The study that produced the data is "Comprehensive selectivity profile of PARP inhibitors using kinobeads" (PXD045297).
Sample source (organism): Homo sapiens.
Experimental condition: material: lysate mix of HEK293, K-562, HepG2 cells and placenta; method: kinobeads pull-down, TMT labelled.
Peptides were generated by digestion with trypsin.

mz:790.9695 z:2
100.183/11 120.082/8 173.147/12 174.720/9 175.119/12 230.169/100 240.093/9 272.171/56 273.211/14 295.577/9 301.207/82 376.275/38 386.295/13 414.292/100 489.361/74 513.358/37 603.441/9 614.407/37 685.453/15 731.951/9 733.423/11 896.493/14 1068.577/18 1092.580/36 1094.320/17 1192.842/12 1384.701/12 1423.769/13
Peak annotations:
376.275	y1
489.361	y2
733.423	y4
896.493	y5
1068.577	y7
301.207	b1
414.292	b2
513.358	b3
614.407	b4
685.453	b5
1092.580	b8
273.211	a1
386.295	a2
230.169	intact tag
Candidates:
* [TMT6plex]-ALVTAYEDIK[TMT6plex], 0.99
Molecular formula: C67[13C]8H123N13[15N]2O21
Monoisotopic mass: 1579.9227 Da
Cleavages seen: 8 of 9
Protein match: 5-azacytidine-induced protein 2 (AZI2, Q9H6S1)
Location: 40-49
Measured neutral mass: 1579.924 Da
Specificity: one end was not made by the enzyme
Order not shown by the fragments: E7-D8